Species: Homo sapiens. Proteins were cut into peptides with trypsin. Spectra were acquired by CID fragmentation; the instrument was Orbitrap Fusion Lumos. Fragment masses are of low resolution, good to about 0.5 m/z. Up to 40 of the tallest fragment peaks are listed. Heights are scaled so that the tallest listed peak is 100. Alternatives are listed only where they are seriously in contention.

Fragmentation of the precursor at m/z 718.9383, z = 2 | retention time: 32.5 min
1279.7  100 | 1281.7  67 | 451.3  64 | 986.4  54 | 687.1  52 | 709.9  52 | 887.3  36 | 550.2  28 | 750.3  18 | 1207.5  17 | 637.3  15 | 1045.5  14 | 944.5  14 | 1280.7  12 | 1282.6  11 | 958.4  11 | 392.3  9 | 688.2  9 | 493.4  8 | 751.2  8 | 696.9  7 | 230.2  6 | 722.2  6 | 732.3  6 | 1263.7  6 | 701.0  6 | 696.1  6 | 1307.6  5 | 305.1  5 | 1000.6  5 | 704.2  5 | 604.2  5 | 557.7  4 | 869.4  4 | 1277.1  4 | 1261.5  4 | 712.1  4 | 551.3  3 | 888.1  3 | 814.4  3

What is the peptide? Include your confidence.
(+304.21)-STGSIHVK(+304.21) [very strong, 99%]

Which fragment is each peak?
451.3 [y1 +K(+304.21)] | 687.1 [y3 +HV] | 944.5 [y6 +GSI] | 1045.5 [y7 +T] | 392.3 [b1 +(+304.21)-S] | 493.4 [b2 +T] | 637.3 [b4 +GS] | 750.3 [b5 +I] | 986.4 [b7 +HV] | 732.3 [b5-H2O] | 722.2 [a5] | 958.4 [a7] | 550.2 [b3 or y2] | 887.3 [y5 or b6] | 709.9 [precursor-H2O²⁺] | 688.2 [y3+i] | 751.2 [b5+i]